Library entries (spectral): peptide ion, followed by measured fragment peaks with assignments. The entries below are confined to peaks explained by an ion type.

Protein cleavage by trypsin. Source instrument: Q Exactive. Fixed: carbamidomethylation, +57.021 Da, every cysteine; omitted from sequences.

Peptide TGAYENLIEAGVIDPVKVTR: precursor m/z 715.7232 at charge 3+
mz:159.0754 int:857 b2, mz:175.1178 int:311 y1, mz:201.1216 int:58 int(VT), mz:215.1373 int:120 int(IE-CO), mz:228.1326 int:204 int(NL), mz:230.1117 int:670 b3
mz:243.1319 int:63 int(IE), mz:293.1101 int:57 int(YE), mz:350.2266 int:57 y6++, mz:357.1750 int:128 int(ENL), mz:577.8442 int:68 y11++, mz:642.3645 int:362 y12++
mz:698.9066 int:570 y13++, mz:699.4521 int:999 y6, mz:812.4713 int:232 y15++, mz:814.4702 int:361 y7, mz:876.9890 int:200 y16++, mz:877.4904 int:350 y16++ isotope
mz:927.5576 int:437 y8, mz:1083.6447 int:393 y10, mz:1154.6830 int:264 y11, mz:1283.7250 int:349 y12
How sure: 0.99